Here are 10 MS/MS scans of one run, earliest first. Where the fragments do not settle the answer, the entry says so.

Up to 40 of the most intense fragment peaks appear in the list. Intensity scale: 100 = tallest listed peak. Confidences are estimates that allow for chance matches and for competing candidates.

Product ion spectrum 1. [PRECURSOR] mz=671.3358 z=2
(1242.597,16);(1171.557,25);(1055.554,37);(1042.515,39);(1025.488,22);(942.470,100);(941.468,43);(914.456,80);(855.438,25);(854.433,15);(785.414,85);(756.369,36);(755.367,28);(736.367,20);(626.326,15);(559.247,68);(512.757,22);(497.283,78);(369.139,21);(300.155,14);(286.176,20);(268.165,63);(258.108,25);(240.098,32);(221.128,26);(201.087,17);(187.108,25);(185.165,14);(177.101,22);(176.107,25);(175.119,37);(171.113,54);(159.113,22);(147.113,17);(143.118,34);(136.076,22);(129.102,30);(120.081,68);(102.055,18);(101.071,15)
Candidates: {"VAEQELLD(-18.01)ASER": "55%", "VAEQELLDAS(-18.01)ER": "20%", "VAEQELLDASE(-18.01)R": "15%"}
Labelled peaks, assuming the first:
- immonium Q, 101.07
- immonium E, 102.06
- a2, 143.12
- b2, 171.11
- y1, 175.12
- b3, 300.16
- y9-H2O++, 512.76
- y5, 559.25
- y7, 785.41
- y8, 914.46
- y9-NH3, 1025.49
- y9, 1042.52
- y10, 1171.56
- y11, 1242.60

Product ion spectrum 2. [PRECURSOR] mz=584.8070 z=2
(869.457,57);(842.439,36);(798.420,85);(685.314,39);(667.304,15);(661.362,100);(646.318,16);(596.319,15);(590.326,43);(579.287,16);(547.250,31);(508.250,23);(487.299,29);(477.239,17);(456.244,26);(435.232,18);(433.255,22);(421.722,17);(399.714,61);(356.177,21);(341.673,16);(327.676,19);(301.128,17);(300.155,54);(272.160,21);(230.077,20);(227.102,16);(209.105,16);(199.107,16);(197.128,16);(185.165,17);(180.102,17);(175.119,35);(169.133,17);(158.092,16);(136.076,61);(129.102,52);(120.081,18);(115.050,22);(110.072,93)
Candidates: {"(+27.99)-SALAHALQSSR": "80%", "S(+27.99)ALAHALQSSR": "5%"}
Labelled peaks, assuming the first:
- immonium H, 110.07
- y1-NH3, 158.09
- y1, 175.12
- a3, 272.16
- b3, 300.16
- y7++, 399.71
- y8++, 435.23
- y4, 477.24
- b5, 508.25
- b6, 579.29
- y5, 590.33
- y6, 661.36
- y7, 798.42
- y8, 869.46

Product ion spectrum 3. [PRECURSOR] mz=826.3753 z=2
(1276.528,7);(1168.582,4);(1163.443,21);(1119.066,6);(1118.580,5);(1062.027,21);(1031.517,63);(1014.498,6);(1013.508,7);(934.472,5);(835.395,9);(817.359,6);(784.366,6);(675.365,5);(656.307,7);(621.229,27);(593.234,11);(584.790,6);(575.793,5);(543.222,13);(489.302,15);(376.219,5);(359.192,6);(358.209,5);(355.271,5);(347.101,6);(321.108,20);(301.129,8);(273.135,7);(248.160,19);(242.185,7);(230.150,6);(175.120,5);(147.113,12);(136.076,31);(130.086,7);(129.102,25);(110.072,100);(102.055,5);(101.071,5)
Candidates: {"(+27.99)-YEYHPVC(+57.02)ADLQTK": "85%"}
Mods: formylation on the N-terminus and carbamidomethylation on C7
Mass error: +0.7 ppm
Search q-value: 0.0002
Order taken from the database: Y1-E2, A8-D9
Labelled peaks:
- immonium Q, 101.07
- immonium E, 102.06
- immonium H, 110.07
- y1-H2O, 129.10
- y1-NH3, 130.09
- immonium Y, 136.08
- y1, 147.11
- y2-H2O, 230.15
- y2, 248.16
- internal-YH-CO, 273.14
- internal-YH, 301.13
- b2, 321.11
- internal-C(+57.02)AD, 347.10
- y3-H2O, 358.21
- y3-NH3, 359.19
- y3, 376.22
- y4, 489.30
- internal-PVC(+57.02)AD, 543.22
- y10-H2O++, 575.79
- y10++, 584.79
- a4, 593.23
- b4, 621.23
- internal-PVC(+57.02)ADL, 656.31
- y6, 675.37
- y7, 835.40
- y8, 934.47
- y9-H2O, 1013.51
- y9-NH3, 1014.50
- y9, 1031.52
- b9, 1163.44
- y10, 1168.58
- b10, 1276.53

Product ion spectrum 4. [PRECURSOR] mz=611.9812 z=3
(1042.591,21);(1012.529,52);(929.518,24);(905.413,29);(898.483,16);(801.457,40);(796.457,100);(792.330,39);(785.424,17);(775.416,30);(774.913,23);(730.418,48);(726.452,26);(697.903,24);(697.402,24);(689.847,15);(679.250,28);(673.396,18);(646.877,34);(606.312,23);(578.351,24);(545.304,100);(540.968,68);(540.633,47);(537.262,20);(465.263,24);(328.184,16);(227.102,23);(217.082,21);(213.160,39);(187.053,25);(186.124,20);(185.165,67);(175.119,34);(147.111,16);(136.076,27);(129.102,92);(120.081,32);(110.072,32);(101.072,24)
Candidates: {"C(+39.99)APETHLIQAGKGEALR": "70%"}
Labelled peaks:
- immonium Q, 101.07
- immonium H, 110.07
- y1, 175.12
- internal-GK, 186.12
- a2, 187.05
- internal-PE, 227.10
- y9++, 465.26
- y15+++, 540.63
- y15+++ M+1, 540.97
- y5, 545.30
- y11++, 578.35
- precursor-NH3+++, 606.31
- y12++, 646.88
- y6, 673.40
- b6, 679.25
- y13++, 697.40
- y13++ M+1, 697.90
- y7, 730.42
- b7, 792.33
- y8, 801.46
- b8, 905.41
- y9, 929.52
- y10, 1042.59

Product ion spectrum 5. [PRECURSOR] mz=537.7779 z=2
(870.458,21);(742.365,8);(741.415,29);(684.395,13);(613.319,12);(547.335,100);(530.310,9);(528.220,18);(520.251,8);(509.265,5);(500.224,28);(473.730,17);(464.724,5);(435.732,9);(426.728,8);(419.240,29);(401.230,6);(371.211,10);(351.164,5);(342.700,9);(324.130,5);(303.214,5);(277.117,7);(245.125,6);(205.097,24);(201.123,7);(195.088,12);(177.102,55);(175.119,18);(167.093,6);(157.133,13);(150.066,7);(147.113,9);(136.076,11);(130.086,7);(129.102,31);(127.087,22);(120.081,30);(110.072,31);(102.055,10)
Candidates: {"GFEGHPFRK": "99%"}
Mods: none
Mass error: +0.5 ppm
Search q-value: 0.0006
Order taken from the database: P6-F7
Labelled peaks:
- immonium E, 102.06
- immonium H, 110.07
- immonium F, 120.08
- y1-H2O, 129.10
- y1-NH3, 130.09
- y1, 147.11
- internal-GH-CO, 167.09
- a2, 177.10
- internal-GH, 195.09
- b2, 205.10
- internal-FE, 277.12
- y2, 303.21
- internal-EGH, 324.13
- y5++, 342.70
- y6++, 371.21
- internal-PFR, 401.23
- y7-H2O++, 426.73
- y7++, 435.73
- b8++, 464.72
- a5, 500.22
- y8++, 509.27
- b5, 528.22
- y4-NH3, 530.31
- y4, 547.34
- y5, 684.40
- y6, 741.42
- y7, 870.46

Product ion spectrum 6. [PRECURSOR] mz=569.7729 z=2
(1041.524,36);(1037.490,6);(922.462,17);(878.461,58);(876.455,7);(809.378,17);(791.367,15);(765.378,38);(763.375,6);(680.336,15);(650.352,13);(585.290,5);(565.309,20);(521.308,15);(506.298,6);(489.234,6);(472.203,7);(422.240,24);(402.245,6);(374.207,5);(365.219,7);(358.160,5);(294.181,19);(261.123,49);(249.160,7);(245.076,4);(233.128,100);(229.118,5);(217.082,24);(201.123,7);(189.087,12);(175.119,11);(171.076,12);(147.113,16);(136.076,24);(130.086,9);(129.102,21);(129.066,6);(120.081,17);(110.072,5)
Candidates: {"TDLT(+27.99)DYLNR": "90%"}
Mods: formylation on T4
Mass error: +0.9 ppm
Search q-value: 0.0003
Order taken from the database: L7-N8
Labelled peaks:
- immonium Y, 136.08
- y1, 175.12
- a2, 189.09
- b2, 217.08
- internal-DLT(+27.99), 358.16
- y3, 402.25
- y4, 565.31
- y5, 680.34
- y6-H2O, 791.37
- y6, 809.38
- y7, 922.46
- y8, 1037.49

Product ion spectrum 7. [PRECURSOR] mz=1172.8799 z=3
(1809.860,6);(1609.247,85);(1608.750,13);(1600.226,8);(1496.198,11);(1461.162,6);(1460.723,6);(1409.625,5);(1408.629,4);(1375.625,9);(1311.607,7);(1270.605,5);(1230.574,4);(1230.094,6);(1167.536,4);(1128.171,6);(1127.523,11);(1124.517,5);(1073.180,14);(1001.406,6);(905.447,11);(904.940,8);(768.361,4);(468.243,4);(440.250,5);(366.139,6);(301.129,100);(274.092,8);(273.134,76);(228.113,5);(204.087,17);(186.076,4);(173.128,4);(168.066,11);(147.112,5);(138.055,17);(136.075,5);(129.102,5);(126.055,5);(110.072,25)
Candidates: {"HYPEAGIQYSSTTTGDGRPLDIEFSGSC(+71.04)SLEK": "35%"}
Labelled peaks:
- immonium H, 110.07
- y1-H2O, 129.10
- immonium Y, 136.08
- y1, 147.11
- a2, 273.13
- b2, 301.13
- internal-PEAGI, 468.24
- b7, 768.36
- y16++, 904.94
- y16++ M+1, 905.45
- y11, 1270.61
- y30-NH3++, 1600.23
- y30++, 1608.75

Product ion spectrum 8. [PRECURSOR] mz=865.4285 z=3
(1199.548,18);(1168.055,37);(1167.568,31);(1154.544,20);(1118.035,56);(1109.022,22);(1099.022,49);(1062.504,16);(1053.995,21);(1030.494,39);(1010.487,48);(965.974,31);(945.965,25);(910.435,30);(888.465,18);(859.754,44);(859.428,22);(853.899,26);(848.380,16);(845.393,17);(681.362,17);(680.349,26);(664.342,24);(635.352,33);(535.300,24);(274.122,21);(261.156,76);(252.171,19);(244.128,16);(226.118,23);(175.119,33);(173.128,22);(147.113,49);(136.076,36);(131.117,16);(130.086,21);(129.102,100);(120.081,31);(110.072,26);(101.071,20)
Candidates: {"K(+27.99)IQHELEEAEERADIAESQVNK": "50%", "(+27.99)-KIQHELEEAEERADIAESQVNK": "15%", "(+27.99)-KLQHELEEAEERADIAESQVNK": "15%"}
Labelled peaks, assuming the first:
- immonium Q, 101.07
- immonium H, 110.07
- a1, 129.10
- y1-NH3, 130.09
- y1, 147.11
- y2-NH3, 244.13
- b2-H2O, 252.17
- y2, 261.16
- b4, 535.30
- b5, 664.34
- y12++, 680.35
- b14-NH3++, 845.39
- b14++, 853.90
- precursor-H2O+++, 859.43
- precursor-NH3+++, 859.75
- b15++, 910.44
- b16++, 945.97
- y17++, 965.97
- b17++, 1010.49
- y18++, 1030.49
- b18++, 1054.00
- y19++, 1099.02
- b19-H2O++, 1109.02
- b19++, 1118.04
- y20-NH3++, 1154.54
- b20++, 1167.57

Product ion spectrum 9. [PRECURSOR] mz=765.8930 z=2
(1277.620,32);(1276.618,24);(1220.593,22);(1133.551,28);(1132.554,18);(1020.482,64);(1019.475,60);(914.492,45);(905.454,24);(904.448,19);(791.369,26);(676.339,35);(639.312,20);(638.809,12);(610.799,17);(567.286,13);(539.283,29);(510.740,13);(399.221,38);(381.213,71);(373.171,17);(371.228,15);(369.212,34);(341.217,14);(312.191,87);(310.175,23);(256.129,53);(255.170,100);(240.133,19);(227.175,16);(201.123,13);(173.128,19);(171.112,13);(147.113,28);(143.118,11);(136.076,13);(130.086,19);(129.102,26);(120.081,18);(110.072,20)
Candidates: {"(+27.99)-LLGSIDIDHTQYK": "90%"}
Mods: formylation on the N-terminus
Mass error: -0.7 ppm
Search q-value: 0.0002
Order taken from the database: L1-L2, T10-Q11
Labelled peaks:
- immonium H, 110.07
- y1-H2O, 129.10
- y1-NH3, 130.09
- immonium Y, 136.08
- internal-LG-CO, 143.12
- y1, 147.11
- internal-LG, 171.11
- internal-SI-CO, 173.13
- internal-SI, 201.12
- a2, 227.18
- b2, 255.17
- y2, 310.18
- b3, 312.19
- a4, 371.23
- internal-GSID, 373.17
- b4-H2O, 381.21
- b4, 399.22
- y4, 539.28
- y11++, 638.81
- y5, 676.34
- y6, 791.37
- y7, 904.45
- y8, 1019.48
- y8 M+1, 1020.48
- y9, 1132.55
- y11, 1276.62
- y11 M+1, 1277.62

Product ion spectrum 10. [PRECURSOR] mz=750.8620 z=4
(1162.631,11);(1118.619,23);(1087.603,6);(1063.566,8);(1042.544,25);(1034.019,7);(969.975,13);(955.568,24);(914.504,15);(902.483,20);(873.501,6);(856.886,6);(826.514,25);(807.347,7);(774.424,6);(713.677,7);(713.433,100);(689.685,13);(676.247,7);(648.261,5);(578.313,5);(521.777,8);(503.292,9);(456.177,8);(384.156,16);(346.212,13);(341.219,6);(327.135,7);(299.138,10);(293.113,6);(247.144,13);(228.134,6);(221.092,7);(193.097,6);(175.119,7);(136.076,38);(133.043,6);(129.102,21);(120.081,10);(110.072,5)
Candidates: {"AGH(+57.02)PFM(+15.99)WNEHLGYVLTC(+57.02)PSNLGTGLR": "15%", "AGHPFM(+15.99)WNEH(+57.02)LGYVLTC(+57.02)PSNLGTGLR": "15%"}
Labelled peaks, assuming the first:
- immonium H, 110.07
- immonium F, 120.08
- immonium C(cam), 133.04
- immonium Y, 136.08
- y1, 175.12
- y5, 503.29
- b13++, 807.35
- b14++, 856.89
- y9, 914.50

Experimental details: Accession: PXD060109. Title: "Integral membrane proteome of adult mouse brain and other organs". The sample derives from Mus musculus. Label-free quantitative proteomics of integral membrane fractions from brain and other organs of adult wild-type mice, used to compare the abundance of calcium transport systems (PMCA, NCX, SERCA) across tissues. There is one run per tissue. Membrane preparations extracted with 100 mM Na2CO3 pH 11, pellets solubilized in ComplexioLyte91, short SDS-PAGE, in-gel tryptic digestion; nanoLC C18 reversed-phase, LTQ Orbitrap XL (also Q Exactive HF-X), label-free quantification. Recorded for this sample: genotype: wild type; material: skeletal muscle; extract: integral membrane fraction (carbonate-extracted); time: adult. The digestion used trypsin.